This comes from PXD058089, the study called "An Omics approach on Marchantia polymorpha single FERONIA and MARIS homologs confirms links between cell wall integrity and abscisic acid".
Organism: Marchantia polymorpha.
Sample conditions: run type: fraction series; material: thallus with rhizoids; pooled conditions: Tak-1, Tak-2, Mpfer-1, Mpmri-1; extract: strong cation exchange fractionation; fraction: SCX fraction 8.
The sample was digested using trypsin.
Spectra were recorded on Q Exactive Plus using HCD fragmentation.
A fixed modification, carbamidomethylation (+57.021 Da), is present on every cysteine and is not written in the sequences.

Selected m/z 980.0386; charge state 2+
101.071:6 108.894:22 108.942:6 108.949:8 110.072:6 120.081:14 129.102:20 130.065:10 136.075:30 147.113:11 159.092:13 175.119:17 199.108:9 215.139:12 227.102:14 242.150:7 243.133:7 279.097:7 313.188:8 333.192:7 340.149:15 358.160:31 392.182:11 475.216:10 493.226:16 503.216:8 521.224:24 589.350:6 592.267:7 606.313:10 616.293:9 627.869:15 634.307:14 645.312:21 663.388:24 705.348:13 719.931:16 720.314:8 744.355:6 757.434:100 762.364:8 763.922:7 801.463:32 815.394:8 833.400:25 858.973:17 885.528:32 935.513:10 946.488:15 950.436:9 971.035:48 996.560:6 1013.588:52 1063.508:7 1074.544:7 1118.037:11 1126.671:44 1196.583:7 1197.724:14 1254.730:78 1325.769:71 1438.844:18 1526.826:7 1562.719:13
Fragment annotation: 101.071: Q immonium | 120.081: F immonium | 136.075: Y immonium | 215.139: a2 | 242.150: internal-IQ | 243.133: b2 | 279.097: internal-DY | 313.188: internal-AIQ | 340.149: b3-H2O | 358.160: b3 | 392.182: internal-LDY | 493.226: a4 | 503.216: b4-H2O | 521.224: b4 | 589.350: y5 | 606.313: a5 | 616.293: b5-H2O | 627.869: y12++ | 634.307: b5 | 663.388: y13++ | 705.348: b6 | 719.931: y14++ | 744.355: b7-H2O | 757.434: y7 | 762.364: b7 | 763.922: b14++ | 801.463: y15++ | 815.394: b8-H2O | 833.400: b8 | 858.973: y16++ | 885.528: y8 | 935.513: b17++ | 946.488: b9 | 971.035: prec-H2O++ | 996.560: y9-NH3 | 1013.588: y9 | 1074.544: b10 | 1126.671: y10 | 1254.730: y12 | 1325.769: y13 | 1438.844: y14 | 1526.826: b14
Putative IDs:
1) ELDYLAGAIQKPARPFVA - 99%
Mods: none; Chemical formula: C91H143N23O25; Monoisotopic mass: 1958.0625 Da; Precursor error: +0.1 ppm; Bonds covered: 13 of 17; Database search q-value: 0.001; From protein: Phosphoglycerate kinase (AXG93_1543s1030, A0A176VXE6); Position in protein: 276-293; Specificity: one end was not made by the enzyme